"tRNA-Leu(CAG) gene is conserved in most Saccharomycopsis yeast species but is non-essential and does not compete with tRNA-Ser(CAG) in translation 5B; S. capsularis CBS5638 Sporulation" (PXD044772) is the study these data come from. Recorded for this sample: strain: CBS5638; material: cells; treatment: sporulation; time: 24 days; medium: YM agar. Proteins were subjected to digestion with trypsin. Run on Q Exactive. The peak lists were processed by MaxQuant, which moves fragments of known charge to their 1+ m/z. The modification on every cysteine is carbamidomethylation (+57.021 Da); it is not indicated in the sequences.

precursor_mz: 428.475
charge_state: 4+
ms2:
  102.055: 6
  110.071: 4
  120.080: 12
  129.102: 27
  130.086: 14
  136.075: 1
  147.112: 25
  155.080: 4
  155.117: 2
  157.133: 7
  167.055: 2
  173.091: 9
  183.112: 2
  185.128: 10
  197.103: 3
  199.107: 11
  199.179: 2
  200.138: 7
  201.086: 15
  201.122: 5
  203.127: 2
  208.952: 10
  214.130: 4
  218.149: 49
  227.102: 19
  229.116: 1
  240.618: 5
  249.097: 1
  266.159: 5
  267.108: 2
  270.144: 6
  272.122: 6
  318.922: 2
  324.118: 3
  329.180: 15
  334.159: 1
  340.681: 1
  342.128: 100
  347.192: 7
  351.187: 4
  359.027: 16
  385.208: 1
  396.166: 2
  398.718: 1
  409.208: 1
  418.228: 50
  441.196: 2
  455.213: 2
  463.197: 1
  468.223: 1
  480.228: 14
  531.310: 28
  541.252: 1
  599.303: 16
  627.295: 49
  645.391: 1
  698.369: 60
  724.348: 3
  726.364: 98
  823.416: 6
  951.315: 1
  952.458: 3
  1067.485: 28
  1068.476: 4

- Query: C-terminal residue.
  Lysine (K).

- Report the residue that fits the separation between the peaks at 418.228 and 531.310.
  The spacing comes out at 113.082. That corresponds to leucine or isoleucine (L/I), residue mass 113.084.

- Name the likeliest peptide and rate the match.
  GRHEFVPEDLLAEAK [almost certain]

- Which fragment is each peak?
  102.055 (imm(E)); 110.071 (imm(H)); 120.080 (imm(F)); 129.102 (y1-H2O+); 130.086 (y1-NH3+); 147.112 (y1+); 157.133 (int. LA-CO); 173.091 (int. AE-CO); 185.128 (int. LA); 197.103 (b2-NH3+); 199.107 (int. PE-CO); 200.138 (y2-H2O+); 201.086 (int. AE); 201.122 (y2-NH3+); 214.130 (b2+); 218.149 (y2+); 227.102 (int. PE); 229.116 (int. DL); 240.618 (b4++); 249.097 (int. HE-H2O); 266.159 (y5++); 267.108 (int. HE); 272.122 (int. AEA); 324.118 (int. PED-H2O); 329.180 (y3-H2O+); 334.159 (b3-NH3+); 342.128 (int. PED); 347.192 (y3+); 351.187 (b3+); 385.208 (int. LAEA); 418.228 (y4+); 441.196 (int. VPED); 455.213 (int. PEDL); 463.197 (b4-NH3+); 468.223 (b8-NH3++); 480.228 (b4+); 531.310 (y5+); 599.303 (a5+); 627.295 (b5+); 698.369 (a6+); 726.364 (b6+); 823.416 (b7+); 952.458 (b8+); 1067.485 (b9+)

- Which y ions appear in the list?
  y1, y2, y3, y4 and y5.

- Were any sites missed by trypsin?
  missed=1; after R2.